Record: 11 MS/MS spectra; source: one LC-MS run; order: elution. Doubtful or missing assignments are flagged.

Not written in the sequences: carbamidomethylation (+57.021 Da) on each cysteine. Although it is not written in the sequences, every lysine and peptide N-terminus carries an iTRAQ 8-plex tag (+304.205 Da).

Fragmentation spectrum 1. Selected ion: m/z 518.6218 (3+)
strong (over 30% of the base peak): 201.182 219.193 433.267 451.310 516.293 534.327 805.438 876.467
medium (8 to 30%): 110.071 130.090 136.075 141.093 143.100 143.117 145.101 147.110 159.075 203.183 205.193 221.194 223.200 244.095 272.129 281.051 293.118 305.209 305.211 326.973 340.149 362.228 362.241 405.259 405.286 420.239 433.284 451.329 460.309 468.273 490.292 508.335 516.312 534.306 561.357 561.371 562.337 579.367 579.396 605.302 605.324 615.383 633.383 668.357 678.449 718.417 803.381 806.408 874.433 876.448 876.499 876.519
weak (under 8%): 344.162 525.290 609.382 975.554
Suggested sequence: YGYN(deam)AATGK
Assignment confidence: high, 90%
Chemical formula: C56[13C]14H108N16[15N]2O21
Theoretical neutral mass: 1552.8347 Da
Precursor mass error: +5.7 ppm
Cleavages seen: 7 of 8
What each peak is: 451.310 (y1 +K), 508.335 (y2 +G), 609.382 (y3 +T), 468.273 (b1 +Y), 525.290 (b2 +G), 803.381 (b4 +YN(deam)), 874.433 (b5 +A), 136.075 (imm(Y)), 305.211 (whole tag)

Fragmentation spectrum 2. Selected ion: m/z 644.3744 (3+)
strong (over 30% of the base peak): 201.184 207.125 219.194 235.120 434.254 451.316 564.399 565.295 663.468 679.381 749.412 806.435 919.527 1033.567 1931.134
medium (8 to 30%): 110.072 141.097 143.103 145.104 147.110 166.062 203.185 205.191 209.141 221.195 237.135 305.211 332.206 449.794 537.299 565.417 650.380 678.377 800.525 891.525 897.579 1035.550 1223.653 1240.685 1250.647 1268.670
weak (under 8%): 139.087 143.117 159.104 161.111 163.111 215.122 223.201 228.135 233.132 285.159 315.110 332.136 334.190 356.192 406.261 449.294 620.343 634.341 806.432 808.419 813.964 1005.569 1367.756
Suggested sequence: EMIAGLNPHVIK with an M+1 precursor
Assignment confidence: high, 85%
Chemical formula: C73[13C]14H148N22[15N]2O22S
Theoretical neutral mass: 1929.1331 Da
Cleavages seen: 11 of 11
What each peak is: 451.316 (y1 +K), 564.399 (y2 +I), 663.468 (y3 +V), 800.525 (y4 +H), 897.579 (y5 +P), 449.294 (y5(2+)), 434.254 (b1 +E), 565.295 (b2 +M), 678.377 (b3 +I), 749.412 (b4 +A), 806.435 (b5 +G), 919.527 (b6 +L), 1033.567 (b7 +N), 634.341 (b9(2+) +PH), 1250.647 (b9-NH3), 406.261 (a1), 537.299 (a2), 650.380 (a3), 891.525 (a6), 1005.569 (a7), 207.125 (internal PH-CO), 209.141 (internal HV-CO), 228.135 (internal LN), 235.120 (internal PH), 237.135 (internal HV), 356.192 (internal AGLN), 110.072 (imm(H)), 305.211 (whole tag), 449.794 (y5(2+) isotope), 679.381 (b3 isotope)

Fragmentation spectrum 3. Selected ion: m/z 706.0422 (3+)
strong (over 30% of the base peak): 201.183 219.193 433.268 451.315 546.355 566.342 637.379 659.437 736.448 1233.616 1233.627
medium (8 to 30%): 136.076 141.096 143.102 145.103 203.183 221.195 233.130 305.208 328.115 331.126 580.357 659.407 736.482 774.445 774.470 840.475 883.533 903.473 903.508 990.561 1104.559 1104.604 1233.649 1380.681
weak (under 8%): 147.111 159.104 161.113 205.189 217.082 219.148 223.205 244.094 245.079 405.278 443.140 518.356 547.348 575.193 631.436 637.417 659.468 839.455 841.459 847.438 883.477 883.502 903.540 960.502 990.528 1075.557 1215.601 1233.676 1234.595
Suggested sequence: QLLN(deam)ESNEFVADK
Assignment confidence: very high, 99%
Chemical formula: C79[13C]14H150N22[15N]2O31
Theoretical neutral mass: 2115.1309 Da
Precursor mass error: -12.3 ppm
Cleavages seen: 12 of 12
What each peak is: 451.315 (y1 +K), 566.342 (y2 +D), 637.379 (y3 +A), 736.448 (y4 +V), 883.533 (y5 +F), 433.268 (b1 +Q), 546.355 (b2 +L), 659.437 (b3 +L), 774.470 (b4 +N(deam)), 903.508 (b5 +E), 990.528 (b6 +S), 1104.604 (b7 +N), 1233.627 (b8 +E), 1380.681 (b9 +F), 1215.601 (b8-H2O), 405.278 (a1), 518.356 (a2), 631.436 (a3), 217.082 (internal ES), 244.094 (internal NE), 331.126 (internal ESN)

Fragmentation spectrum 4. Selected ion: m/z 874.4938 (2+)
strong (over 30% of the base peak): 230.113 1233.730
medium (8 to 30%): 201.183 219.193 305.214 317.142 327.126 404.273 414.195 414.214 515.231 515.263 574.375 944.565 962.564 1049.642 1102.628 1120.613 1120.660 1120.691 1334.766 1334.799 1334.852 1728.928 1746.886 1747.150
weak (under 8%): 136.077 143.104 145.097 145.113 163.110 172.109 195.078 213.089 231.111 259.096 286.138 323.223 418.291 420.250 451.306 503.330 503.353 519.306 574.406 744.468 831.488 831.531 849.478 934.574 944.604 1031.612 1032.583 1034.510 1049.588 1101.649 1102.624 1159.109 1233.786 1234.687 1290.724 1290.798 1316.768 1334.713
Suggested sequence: VVATSSISAITPSPN
Assignment confidence: very high, 99%
Chemical formula: C69[13C]7H130N19[15N]O26
Theoretical neutral mass: 1746.9670 Da
Precursor mass error: +3.4 ppm
Cleavages seen: 11 of 14
What each peak is: 230.113 (y2 +PN), 317.142 (y3 +S), 414.195 (y4 +P), 404.273 (b1 +V), 503.353 (b2 +V), 574.375 (b3 +A), 849.478 (b6 +TSS), 962.564 (b7 +I), 1049.588 (b8 +S), 1120.660 (b9 +A), 1233.730 (b10 +I), 1334.799 (b11 +T), 213.089 (y2-NH3), 744.468 (b5-H2O), 831.488 (b6-H2O), 944.565 (b7-H2O), 1031.612 (b8-H2O), 1102.628 (b9-H2O), 1316.768 (b11-H2O), 286.138 (internal TPS)

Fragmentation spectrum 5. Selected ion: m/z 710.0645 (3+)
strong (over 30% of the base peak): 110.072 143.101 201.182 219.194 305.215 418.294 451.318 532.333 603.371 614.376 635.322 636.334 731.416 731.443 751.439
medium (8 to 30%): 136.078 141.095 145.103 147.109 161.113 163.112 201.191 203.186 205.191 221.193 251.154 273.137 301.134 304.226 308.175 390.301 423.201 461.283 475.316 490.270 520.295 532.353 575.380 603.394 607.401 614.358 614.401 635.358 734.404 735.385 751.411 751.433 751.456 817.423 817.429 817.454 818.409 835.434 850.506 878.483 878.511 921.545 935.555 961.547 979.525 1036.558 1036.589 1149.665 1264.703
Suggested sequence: IGGAQFTLN(deam)GIHYK
Assignment confidence: very high, 99%
Chemical formula: C84[13C]14H154N24[15N]2O26
Theoretical neutral mass: 2127.1938 Da
Precursor mass error: -10.4 ppm
Cleavages seen: 13 of 13
What each peak is: 451.318 (y1 +K), 614.376 (y2 +Y), 751.439 (y3 +H), 921.545 (y5 +GI), 461.283 (y5(2+)), 1036.558 (y6 +N(deam)), 1149.665 (y7 +L), 418.294 (b1 +I), 475.316 (b2 +G), 532.333 (b3 +G), 603.371 (b4 +A), 731.443 (b5 +Q), 878.511 (b6 +F), 1264.703 (b10), 734.404 (y3-NH3), 961.547 (b7-H2O), 390.301 (a1), 575.380 (a4), 850.506 (a6), 423.201 (internal N(deam)GIH), 110.072 (imm(H)), 136.078 (imm(Y)), 305.215 (whole tag)

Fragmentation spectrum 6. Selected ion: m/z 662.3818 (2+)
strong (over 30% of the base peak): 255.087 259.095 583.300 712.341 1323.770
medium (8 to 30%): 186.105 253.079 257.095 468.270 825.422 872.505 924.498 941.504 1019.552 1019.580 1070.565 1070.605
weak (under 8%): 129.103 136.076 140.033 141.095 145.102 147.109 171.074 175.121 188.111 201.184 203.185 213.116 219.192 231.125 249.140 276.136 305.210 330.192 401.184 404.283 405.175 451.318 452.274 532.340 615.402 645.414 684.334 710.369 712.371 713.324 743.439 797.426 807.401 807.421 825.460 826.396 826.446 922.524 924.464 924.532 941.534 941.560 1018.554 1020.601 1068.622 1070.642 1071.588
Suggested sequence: FQ(deam)EIVNIR
Assignment confidence: low, 60%
What each peak is: 175.121 (y1 +R), 743.439 (y6), 452.274 (b1 +F), 710.369 (b3 +Q(deam)E), 922.524 (b5 +IV), 1018.554 (b6-H2O), 1019.552 (b6-NH3), 1323.770 (precursor)

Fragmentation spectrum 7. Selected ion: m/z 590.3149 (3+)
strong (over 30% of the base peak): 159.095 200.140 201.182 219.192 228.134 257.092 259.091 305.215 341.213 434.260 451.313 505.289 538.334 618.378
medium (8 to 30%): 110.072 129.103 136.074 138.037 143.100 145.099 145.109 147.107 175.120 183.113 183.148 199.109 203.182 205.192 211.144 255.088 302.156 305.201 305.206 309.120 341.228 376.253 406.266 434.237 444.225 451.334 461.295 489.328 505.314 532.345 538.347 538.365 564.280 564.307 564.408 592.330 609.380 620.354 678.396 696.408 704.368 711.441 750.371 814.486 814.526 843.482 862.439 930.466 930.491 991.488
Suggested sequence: ALEDEEVLLNYR with an M+1 precursor
Assignment confidence: low, 55%
What each peak is: 175.120 (y1 +R), 678.396 (y5), 376.253 (b1 +A), 489.328 (b2 +L), 618.378 (b3 +E), 862.439 (b5 +DE), 991.488 (b6 +E), 136.074 (imm(Y)), 305.215 (whole tag)

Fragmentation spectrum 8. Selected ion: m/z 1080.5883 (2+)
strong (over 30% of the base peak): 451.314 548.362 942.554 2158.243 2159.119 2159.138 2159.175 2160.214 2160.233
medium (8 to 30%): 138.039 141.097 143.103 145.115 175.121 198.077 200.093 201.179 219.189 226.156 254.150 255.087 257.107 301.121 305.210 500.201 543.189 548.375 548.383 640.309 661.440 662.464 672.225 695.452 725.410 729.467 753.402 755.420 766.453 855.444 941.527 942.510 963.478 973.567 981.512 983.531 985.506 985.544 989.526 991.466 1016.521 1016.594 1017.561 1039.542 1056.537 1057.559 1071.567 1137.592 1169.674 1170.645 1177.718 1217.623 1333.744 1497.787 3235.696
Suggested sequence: DQVCALLAGGGYAEK
Assignment confidence: low, 40%
Alternatives: YHFRMPPYYTLVLR - very low, 15%
What each peak is for the leading candidate: 451.314 (y1 +K), 985.544 (y7), 1039.542 (y8-NH3), 1071.567 (precursor-H2O(2+)), 305.210 (whole tag)

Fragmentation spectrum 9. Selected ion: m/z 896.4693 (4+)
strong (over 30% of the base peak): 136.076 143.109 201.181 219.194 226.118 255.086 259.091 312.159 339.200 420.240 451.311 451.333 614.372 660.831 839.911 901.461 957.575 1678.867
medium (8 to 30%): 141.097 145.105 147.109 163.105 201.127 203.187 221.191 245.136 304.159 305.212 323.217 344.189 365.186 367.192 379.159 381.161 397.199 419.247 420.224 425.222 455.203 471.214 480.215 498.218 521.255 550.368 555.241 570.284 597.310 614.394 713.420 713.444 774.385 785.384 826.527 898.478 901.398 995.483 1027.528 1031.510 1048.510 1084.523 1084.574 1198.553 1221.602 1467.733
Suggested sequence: DPNPGLEGHVFPNPVDAN(deam)GYMVMLVYK
Assignment confidence: low, 60%
Alternatives: DPNPGLEGHVFPNPVDANGYMVMLVYK with an M+1 precursor - very low, 30%
What each peak is for the leading candidate: 451.311 (y1 +K), 614.372 (y2 +Y), 713.444 (y3 +V), 826.527 (y4 +L), 957.575 (y5 +M), 420.240 (b1 +D), 898.478 (b6), 1027.528 (b7 +E), 1084.574 (b8 +G), 1221.602 (b9 +H), 660.831 (b10(2+) +V), 1467.733 (b11 +F), 1678.867 (b13 +PN), 839.911 (b13(2+)), 995.483 (b16(2+) +PVD), 1198.553 (b20(2+)), 774.385 (b12-NH3(2+)), 498.218 (internal PVDAN(deam)), 136.076 (imm(Y)), 305.212 (whole tag)

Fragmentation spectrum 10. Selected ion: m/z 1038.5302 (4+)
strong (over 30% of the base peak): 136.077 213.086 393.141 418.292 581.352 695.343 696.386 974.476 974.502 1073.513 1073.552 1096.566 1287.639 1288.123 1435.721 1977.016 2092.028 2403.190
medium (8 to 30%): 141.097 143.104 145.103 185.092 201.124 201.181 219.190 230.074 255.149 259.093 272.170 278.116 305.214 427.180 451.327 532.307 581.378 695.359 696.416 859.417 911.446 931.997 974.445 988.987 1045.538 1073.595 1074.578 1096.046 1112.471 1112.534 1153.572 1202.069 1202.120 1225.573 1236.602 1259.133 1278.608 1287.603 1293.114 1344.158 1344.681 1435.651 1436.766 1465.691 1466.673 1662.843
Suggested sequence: IYDYDVYNDLGNPDSNARLARPVLGGNTTFPYPR with an M+3 precursor
Assignment confidence: low, 50%
Alternatives: IYDYDVYNDLGN(deam)PDSNARLARPVLGGNTTFPYPR with an M+2 precursor - very low, 10%; IYDYDVYNDLGNPDSN(deam)ARLARPVLGGNTTFPYPR with an M+2 precursor - very low, 10%; IYDYDVYN(deam)DLGNPDSNARLARPVLGGNTTFPYPR with an M+2 precursor - very low, 10%
What each peak is for the leading candidate: 272.170 (y2 +PR), 418.292 (b1 +I), 581.352 (b2 +Y), 696.386 (b3 +D), 974.476 (b5 +YD), 1073.552 (b6 +V), 1236.602 (b7 +Y), 1465.691 (b9 +ND), 1287.639 (b20(2+)), 255.149 (y2-NH3), 1278.608 (b20-H2O(2+)), 393.141 (internal YND), 136.077 (imm(Y)), 305.214 (whole tag)

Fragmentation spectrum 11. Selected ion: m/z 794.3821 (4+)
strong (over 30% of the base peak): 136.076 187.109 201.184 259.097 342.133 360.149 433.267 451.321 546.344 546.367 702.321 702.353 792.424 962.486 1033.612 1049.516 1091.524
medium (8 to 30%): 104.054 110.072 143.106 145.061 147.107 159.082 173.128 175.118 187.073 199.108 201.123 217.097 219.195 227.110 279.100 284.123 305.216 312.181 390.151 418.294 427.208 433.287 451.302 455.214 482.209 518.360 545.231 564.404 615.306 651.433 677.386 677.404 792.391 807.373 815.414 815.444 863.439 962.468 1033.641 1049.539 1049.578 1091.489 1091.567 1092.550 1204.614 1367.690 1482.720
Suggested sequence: QLMDAADVDGN(deam)GSIDYIEFISATMHR
Assignment confidence: low, 60%
Alternatives: QLMDAADVDGNGSIDYIEFISATMHR with an M+1 precursor - very low, 30%
What each peak is for the leading candidate: 175.118 (y1 +R), 312.181 (y2 +H), 615.306 (y5 +ATM), 702.321 (y6 +S), 815.414 (y7 +I), 962.486 (y8 +F), 1091.524 (y9 +E), 1204.614 (y10 +I), 1367.690 (y11 +Y), 1482.720 (y12 +D), 433.267 (b1 +Q), 677.404 (b3 +LM), 792.424 (b4 +D), 1049.516 (b7 +AAD), 518.360 (a2), 104.054 (imm(M)), 110.072 (imm(H)), 136.076 (imm(Y))

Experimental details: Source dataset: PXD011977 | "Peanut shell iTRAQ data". The sample analysed here came from Arachis hypogaea. Conditions of this sample: run type: fraction series; material: shell; extract: high-pH reversed-phase peptide fraction; itraq channels: mixed treatment conditions. The digestion used trypsin. Instrument | TripleTOF 5600.